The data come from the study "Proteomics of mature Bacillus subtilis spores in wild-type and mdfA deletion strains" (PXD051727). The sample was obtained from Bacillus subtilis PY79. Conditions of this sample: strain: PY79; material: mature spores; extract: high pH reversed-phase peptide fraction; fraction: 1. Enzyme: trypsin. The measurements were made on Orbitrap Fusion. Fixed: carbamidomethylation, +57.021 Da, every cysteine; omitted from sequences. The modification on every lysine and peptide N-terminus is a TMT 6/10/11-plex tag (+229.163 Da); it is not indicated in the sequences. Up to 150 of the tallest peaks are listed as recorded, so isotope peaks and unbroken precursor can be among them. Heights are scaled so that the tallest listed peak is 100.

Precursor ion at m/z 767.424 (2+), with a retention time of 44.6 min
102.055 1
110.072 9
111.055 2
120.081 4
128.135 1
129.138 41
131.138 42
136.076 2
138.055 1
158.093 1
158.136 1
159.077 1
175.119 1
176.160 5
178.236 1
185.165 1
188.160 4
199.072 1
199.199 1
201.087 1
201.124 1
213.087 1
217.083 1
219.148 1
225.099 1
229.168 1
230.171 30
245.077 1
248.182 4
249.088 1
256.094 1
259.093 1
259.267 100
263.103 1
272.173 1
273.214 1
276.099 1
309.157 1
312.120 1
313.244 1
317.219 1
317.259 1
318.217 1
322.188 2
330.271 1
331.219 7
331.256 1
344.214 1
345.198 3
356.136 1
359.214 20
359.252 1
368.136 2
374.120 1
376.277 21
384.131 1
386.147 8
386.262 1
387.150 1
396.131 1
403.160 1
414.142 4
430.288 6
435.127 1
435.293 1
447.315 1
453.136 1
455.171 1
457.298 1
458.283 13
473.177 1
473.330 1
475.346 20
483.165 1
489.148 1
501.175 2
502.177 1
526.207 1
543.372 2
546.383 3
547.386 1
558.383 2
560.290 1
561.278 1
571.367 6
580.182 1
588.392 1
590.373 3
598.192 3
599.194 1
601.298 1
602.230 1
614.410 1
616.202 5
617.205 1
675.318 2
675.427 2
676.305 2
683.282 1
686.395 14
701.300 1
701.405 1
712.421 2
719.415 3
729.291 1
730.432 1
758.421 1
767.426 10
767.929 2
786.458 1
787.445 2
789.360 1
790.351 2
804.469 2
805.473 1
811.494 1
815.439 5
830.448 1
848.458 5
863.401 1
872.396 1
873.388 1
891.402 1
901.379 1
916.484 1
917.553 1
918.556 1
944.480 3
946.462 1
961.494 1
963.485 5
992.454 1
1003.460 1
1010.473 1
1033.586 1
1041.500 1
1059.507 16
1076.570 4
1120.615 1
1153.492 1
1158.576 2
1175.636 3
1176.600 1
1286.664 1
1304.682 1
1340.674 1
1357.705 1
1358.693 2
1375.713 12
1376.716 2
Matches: {"EVIDEEDVK": "99%"}
Formula: C61[13C]8H114N12[15N]2O24 | Calculated mass: 1532.8339 Da | Intensity explained: 54% | Bond coverage: 8 of 8 | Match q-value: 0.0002 | Protein's organism: Bacillus subtilis | Residues whose order the peaks leave open: none
Fragment matches: 102.055 -> immonium E, 128.135 -> tag reporter, 129.138 -> tag reporter, 131.138 -> tag reporter, 217.083 -> int DE-CO, 230.171 -> cleaved tag, 245.077 -> int DE, 259.093 -> int EE, 331.219 -> a1, 359.214 -> b1, 359.252 -> y1-NH3, 374.120 -> int DEE, 376.277 -> y1, 430.288 -> a2, 458.283 -> b2, 475.346 -> y2, 489.148 -> int DEED, 543.372 -> a3, 571.367 -> b3, 590.373 -> y3, 686.395 -> b4, 701.405 -> y4-H2O, 719.415 -> y4, 758.421 -> parent-H2O²⁺, 767.426 -> parent²⁺, 767.929 -> parent²⁺ 13C, 787.445 -> a5, 815.439 -> b5, 830.448 -> y5-H2O, 848.458 -> y5, 916.484 -> a6, 944.480 -> b6, 946.462 -> y6-NH3, 963.485 -> y6, 1041.500 -> b7-H2O, 1059.507 -> b7, 1076.570 -> y7, 1158.576 -> b8, 1175.636 -> y8